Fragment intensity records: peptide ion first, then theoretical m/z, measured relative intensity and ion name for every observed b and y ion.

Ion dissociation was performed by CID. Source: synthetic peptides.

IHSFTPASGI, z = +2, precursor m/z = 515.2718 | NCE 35
189.123: 19 <y2>; 251.150: 4 <b2>; 276.155: 26 <y3>; 338.182: 1 <b3>; 342.179: 1 <b6^2>; 347.193: 2 <y4>; 377.698: 2 <b7^2>; 421.214: 10 <b8^2>
444.245: 100 <y5>; 449.725: 46 <b9^2>; 458.730: 1 <y9^2>; 485.251: 6 <b4>; 545.293: 8 <y6>; 586.298: 79 <b5>; 683.351: 2 <b6>; 692.361: 1 <y7>
754.388: 54 <b7>; 779.393: 2 <y8>; 841.420: 50 <b8>; 898.442: 38 <b9>; 916.452: 1 <y9>

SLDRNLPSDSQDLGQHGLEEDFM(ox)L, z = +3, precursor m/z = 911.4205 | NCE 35
279.137: 5 <y2>; 316.150: 1 <b3>; 350.193: 1 <b6^2>; 398.719: 1 <b7^2>; 426.206: 4 <y3>; 442.235: 1 <b8^2>; 472.251: 1 <b4>; 541.233: 4 <y4>
543.265: 1 <b10^2>; 586.294: 1 <b5>; 607.294: 1 <b11^2>; 617.774: 1 <y10^2>; 646.285: 2 <y11^2>; 664.807: 5 <b12^2>; 670.275: 4 <y5>; 699.378: 17 <b6>
702.827: 2 <y12^2>; 721.350: 7 <b13^2>; 749.860: 3 <b14^2>; 760.340: 1 <y13^2>; 796.431: 2 <b7>; 799.318: 7 <y6>; 824.370: 4 <y14^2>; 867.886: 72 <y15^2>
882.419: 4 <b16^2>; 883.463: 10 <b8>; 925.399: 1 <y16^2>; 967.472: 34 <b18^2>; 968.915: 11 <y17^2>; 969.423: 1 <y8>; 998.490: 6 <b9>; 1017.441: 26 <y18^2>
1031.993: 50 <b19^2>; 1073.984: 1 <y19^2>; 1085.522: 1 <b10>; 1096.514: 50 <b20^2>; 1106.482: 1 <y9>; 1131.005: 1 <y20^2>; 1154.028: 52 <b21^2>; 1209.056: 1 <y21^2>
1213.581: 3 <b11>; 1227.562: 100 <b22^2>; 1234.541: 1 <y10>; 1266.569: 2 <y22^2>; 1291.562: 6 <y11>; 1301.080: 15 <b23^2>; 1328.608: 2 <b12>; 1404.646: 1 <y12>
1441.692: 2 <b13>; 1498.713: 1 <b14>; 1519.673: 1 <y13>; 1626.772: 1 <b15>; 1647.732: 1 <y14>; 1763.831: 1 <b16>

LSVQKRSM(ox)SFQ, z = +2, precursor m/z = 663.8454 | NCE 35
201.123: 4 <b2>; 294.145: 15 <y2>; 300.192: 3 <b3>; 381.177: 7 <y3>; 386.176: 2 <y6^2>; 400.243: 5 <b7^2>; 428.250: 17 <b4>; 473.761: 26 <b8^2>
514.253: 31 <y8^2>; 517.277: 14 <b9^2>; 528.212: 4 <y4>; 556.345: 11 <b5>; 563.787: 56 <y9^2>; 590.811: 100 <b10^2>; 607.303: 52 <y10^2>; 615.244: 11 <y5>
712.446: 30 <b6>; 771.345: 54 <y6>; 799.478: 10 <b7>; 899.440: 43 <y7>; 946.514: 25 <b8>; 1027.499: 25 <y8>; 1033.546: 9 <b9>; 1126.567: 5 <y9>
1180.614: 24 <b10>; 1213.599: 1 <y10>

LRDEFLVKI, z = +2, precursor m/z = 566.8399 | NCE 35
236.678: 1 <y4^2>; 260.197: 18 <y2>; 270.192: 1 <b2>; 310.213: 1 <y5^2>; 331.169: 1 <b5^2>; 359.265: 4 <y3>; 385.219: 5 <b3>; 387.711: 1 <b6^2>
432.247: 1 <y7^2>; 437.245: 1 <b7^2>; 472.349: 1 <y4>; 501.293: 6 <b8^2>; 510.298: 32 <y8^2>; 514.262: 4 <b4>; 619.418: 2 <y5>; 661.330: 4 <b5>
748.460: 3 <y6>; 774.414: 26 <b6>; 863.487: 2 <y7>; 873.483: 100 <b7>; 1001.578: 5 <b8>; 1019.588: 1 <y8>

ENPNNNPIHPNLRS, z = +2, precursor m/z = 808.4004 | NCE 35
244.093: 1 <b2>; 262.151: 1 <y2>; 341.146: 2 <b3>; 375.235: 2 <y3>; 455.188: 2 <b4>; 467.267: 1 <y8^2>; 489.278: 3 <y4>; 524.288: 1 <y9^2>
564.265: 2 <b10^2>; 569.231: 7 <b5>; 581.310: 6 <y10^2>; 586.331: 100 <y5>; 621.286: 2 <b11^2>; 638.331: 3 <y11^2>; 677.829: 2 <b12^2>; 683.274: 5 <b6>
686.858: 49 <y12^2>; 723.390: 36 <y6>; 743.879: 29 <y13^2>; 755.879: 15 <b13^2>; 780.327: 5 <b7>; 836.474: 2 <y7>; 893.411: 6 <b8>; 933.526: 32 <y8>
1030.470: 44 <b9>; 1047.569: 9 <y9>; 1127.523: 1 <b10>; 1161.612: 3 <y10>; 1241.566: 1 <b11>; 1275.655: 2 <y11>; 1354.650: 1 <b12>; 1372.708: 1 <y12>

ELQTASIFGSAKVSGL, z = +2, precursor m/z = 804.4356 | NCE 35
243.134: 1 <b2>; 276.155: 14 <y3>; 359.708: 1 <y8^2>; 371.193: 4 <b3>; 375.224: 11 <y4>; 433.243: 1 <y9^2>; 472.240: 3 <b4>; 489.785: 1 <y10^2>
503.319: 28 <y5>; 533.301: 1 <y11^2>; 543.277: 14 <b5>; 574.356: 17 <y6>; 617.327: 3 <b12^2>; 619.343: 1 <y13^2>; 630.309: 7 <b6>; 661.388: 23 <y7>
666.862: 16 <b13^2>; 683.372: 22 <y14^2>; 710.378: 47 <b14^2>; 718.409: 81 <y8>; 738.888: 15 <b15^2>; 743.393: 12 <b7>; 865.478: 100 <y9>; 890.462: 20 <b8>
947.483: 8 <b9>; 978.562: 21 <y10>; 1034.515: 8 <b10>; 1065.594: 58 <y11>; 1105.552: 12 <b11>; 1136.631: 11 <y12>; 1233.647: 16 <b12>; 1237.679: 20 <y13>
1332.716: 53 <b13>; 1365.737: 2 <y14>; 1419.748: 4 <b14>; 1476.769: 1 <b15>; 1478.821: 1 <y15>

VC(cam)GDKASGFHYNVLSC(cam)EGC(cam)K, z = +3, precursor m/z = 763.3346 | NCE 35
247.107: 1 <y4^2>; 260.106: 9 <b2>; 307.143: 2 <y2>; 316.147: 1 <b6^2>; 317.128: 2 <b3>; 327.123: 2 <y5^2>; 364.165: 10 <y3>; 388.174: 2 <b8^2>
427.181: 1 <y7^2>; 432.155: 10 <b4>; 493.208: 7 <y4>; 530.237: 36 <b10^2>; 560.250: 3 <b5>; 611.769: 34 <b11^2>; 615.268: 7 <y10^2>; 631.287: 12 <b6>
653.238: 18 <y5>; 668.791: 70 <b12^2>; 683.798: 23 <y11^2>; 718.319: 72 <b7>; 718.325: 72 <b13^2>; 740.270: 63 <y6>; 757.332: 4 <y12^2>; 774.867: 12 <b14^2>
785.842: 5 <y13^2>; 818.383: 14 <b15^2>; 829.359: 13 <y14^2>; 853.354: 92 <y7>; 864.877: 34 <y15^2>; 898.398: 7 <b16^2>; 922.409: 21 <b9>; 928.925: 32 <y16^2>
952.423: 33 <y8>; 962.919: 14 <b17^2>; 986.438: 17 <y17^2>; 991.430: 12 <b18^2>; 1014.949: 100 <y18^2>; 1059.468: 13 <b10>; 1066.466: 59 <y9>; 1071.446: 9 <b19^2>
1094.964: 9 <y19^2>; 1222.531: 1 <b11>; 1229.529: 32 <y10>; 1336.574: 1 <b12>; 1366.588: 1 <y11>; 1435.642: 1 <b13>; 1513.656: 1 <y12>; 1548.726: 1 <b14>
1570.678: 1 <y13>; 1657.710: 1 <y14>

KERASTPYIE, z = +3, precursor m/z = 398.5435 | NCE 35
148.060: 26 <y1>; 243.145: 3 <b4^2>; 258.145: 1 <b2>; 261.145: 5 <y2>; 337.185: 1 <b6^2>; 414.246: 1 <b3>; 424.208: 1 <y3>; 467.243: 43 <b8^2>
485.283: 2 <b4>; 521.261: 1 <y4>; 523.785: 100 <b9^2>; 572.315: 1 <b5>; 622.308: 1 <y5>; 673.363: 1 <b6>; 709.340: 1 <y6>; 780.377: 1 <y7>
933.479: 1 <b8>; 936.479: 1 <y8>

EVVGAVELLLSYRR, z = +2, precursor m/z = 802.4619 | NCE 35
229.118: 2 <b2>; 328.187: 2 <b3>; 331.220: 2 <y2>; 385.208: 2 <b4>; 456.245: 14 <b5>; 460.787: 23 <y7^2>; 494.283: 4 <y3>; 525.309: 6 <y8^2>
555.314: 7 <b6>; 574.843: 7 <y9^2>; 581.315: 18 <y4>; 610.362: 9 <y10^2>; 638.872: 30 <y11^2>; 684.356: 8 <b7>; 688.406: 43 <y12^2>; 694.399: 14 <y5>
737.941: 100 <y13^2>; 797.440: 1 <b8>; 807.484: 3 <y6>; 910.524: 7 <b9>; 920.568: 28 <y7>; 1023.608: 10 <b10>; 1049.610: 12 <y8>; 1110.641: 1 <b11>
1148.679: 7 <y9>; 1219.716: 5 <y10>; 1273.704: 1 <b12>; 1276.737: 9 <y11>; 1375.806: 3 <y12>; 1429.805: 38 <b13>; 1474.874: 2 <y13>

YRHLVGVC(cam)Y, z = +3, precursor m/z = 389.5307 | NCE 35
182.081: 15 <y1>; 229.119: 1 <b3^2>; 285.661: 1 <b4^2>; 320.172: 2 <b2>; 335.195: 1 <b5^2>; 342.112: 1 <y2>; 363.706: 1 <b6^2>; 413.240: 7 <b7^2>
424.210: 1 <y7^2>; 441.180: 1 <y3>; 457.231: 1 <b3>; 493.255: 100 <b8^2>; 498.202: 1 <y4>; 570.315: 1 <b4>; 597.270: 1 <y5>; 669.383: 1 <b5>
710.354: 1 <y6>; 726.405: 1 <b6>; 825.473: 1 <b7>; 985.504: 1 <b8>

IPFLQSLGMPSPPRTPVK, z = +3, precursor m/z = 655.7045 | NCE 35
211.144: 4 <b2>; 246.181: 2 <y2>; 343.234: 3 <y3>; 349.221: 2 <y6^2>; 358.213: 16 <b3>; 397.748: 16 <y7^2>; 441.264: 9 <y8^2>; 444.282: 11 <y4>
471.297: 9 <b4>; 489.790: 54 <y9^2>; 555.310: 16 <y10^2>; 583.821: 24 <y11^2>; 599.355: 24 <b5>; 600.383: 14 <y5>; 640.363: 38 <y12^2>; 683.879: 29 <y13^2>
686.387: 6 <b6>; 697.436: 10 <y6>; 747.909: 31 <y14^2>; 761.416: 15 <b14^2>; 794.488: 32 <y7>; 799.471: 11 <b7>; 804.451: 53 <y15^2>; 811.940: 6 <b15^2>
856.493: 13 <b8>; 860.466: 22 <b16^2>; 877.985: 100 <y16^2>; 881.520: 7 <y8>; 910.000: 20 <b17^2>; 926.511: 44 <y17^2>; 978.573: 17 <y9>; 987.533: 13 <b9>
1084.586: 2 <b10>; 1109.614: 2 <y10>; 1166.635: 3 <y11>; 1171.618: 4 <b11>; 1268.671: 1 <b12>; 1279.719: 1 <y12>; 1494.810: 1 <y14>